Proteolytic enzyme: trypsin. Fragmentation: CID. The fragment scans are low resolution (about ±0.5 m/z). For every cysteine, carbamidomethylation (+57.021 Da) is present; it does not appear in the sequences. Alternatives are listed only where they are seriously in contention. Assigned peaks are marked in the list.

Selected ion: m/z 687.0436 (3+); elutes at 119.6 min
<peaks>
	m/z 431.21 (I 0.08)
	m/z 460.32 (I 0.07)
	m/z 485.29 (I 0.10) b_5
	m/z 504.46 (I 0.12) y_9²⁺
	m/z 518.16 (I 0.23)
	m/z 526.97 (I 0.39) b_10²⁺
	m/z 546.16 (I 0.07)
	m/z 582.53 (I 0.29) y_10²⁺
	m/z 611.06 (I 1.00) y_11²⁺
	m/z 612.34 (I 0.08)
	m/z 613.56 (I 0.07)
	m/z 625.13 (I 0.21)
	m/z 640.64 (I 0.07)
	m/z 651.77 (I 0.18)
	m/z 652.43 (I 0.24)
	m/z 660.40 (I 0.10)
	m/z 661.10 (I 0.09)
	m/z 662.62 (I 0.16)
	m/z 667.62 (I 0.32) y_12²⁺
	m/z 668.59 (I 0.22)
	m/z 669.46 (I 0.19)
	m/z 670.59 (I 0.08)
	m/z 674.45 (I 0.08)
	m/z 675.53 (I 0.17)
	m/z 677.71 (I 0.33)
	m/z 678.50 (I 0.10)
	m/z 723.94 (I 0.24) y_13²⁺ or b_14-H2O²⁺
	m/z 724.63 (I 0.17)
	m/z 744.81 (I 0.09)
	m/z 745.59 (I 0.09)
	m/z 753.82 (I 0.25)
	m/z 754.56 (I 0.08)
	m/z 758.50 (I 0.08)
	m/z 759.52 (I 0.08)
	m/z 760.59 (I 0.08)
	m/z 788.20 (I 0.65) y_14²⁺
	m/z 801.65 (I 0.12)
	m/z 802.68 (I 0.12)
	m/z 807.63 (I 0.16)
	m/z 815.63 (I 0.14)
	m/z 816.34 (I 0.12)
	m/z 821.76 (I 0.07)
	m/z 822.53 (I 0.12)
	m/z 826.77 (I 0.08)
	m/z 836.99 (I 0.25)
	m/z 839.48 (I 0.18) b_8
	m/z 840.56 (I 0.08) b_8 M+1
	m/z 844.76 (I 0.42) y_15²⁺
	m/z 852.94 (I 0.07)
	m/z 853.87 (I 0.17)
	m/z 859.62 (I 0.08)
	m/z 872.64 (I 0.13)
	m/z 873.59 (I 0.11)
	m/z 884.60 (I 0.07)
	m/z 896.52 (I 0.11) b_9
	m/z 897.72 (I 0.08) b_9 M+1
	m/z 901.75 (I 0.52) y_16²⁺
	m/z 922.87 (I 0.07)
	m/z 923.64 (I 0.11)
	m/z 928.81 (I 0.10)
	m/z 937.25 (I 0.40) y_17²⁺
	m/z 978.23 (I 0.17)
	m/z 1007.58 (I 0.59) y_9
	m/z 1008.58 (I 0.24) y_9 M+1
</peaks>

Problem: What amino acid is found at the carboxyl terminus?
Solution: Lysine, symbol K.

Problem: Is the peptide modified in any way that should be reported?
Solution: No modifications to list.

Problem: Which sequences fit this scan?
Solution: DAANLQLLGRPDLSVTFTK
Estimated confidence: near certain
Runners-up: none close

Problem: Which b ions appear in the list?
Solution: b5, b8, b9 and b10.

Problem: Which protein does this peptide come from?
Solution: glycogenin glucosyltransferase (CGI_10023521, K1R9A7), residues 73 to 91 (other genes whose proteins hold it: 4).

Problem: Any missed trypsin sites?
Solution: It has none.

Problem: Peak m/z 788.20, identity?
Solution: m/z: 788.20 | Ion: y_14²⁺ | Description: the last 14 residues (QLLGRPDLSVTFTK), charge 2+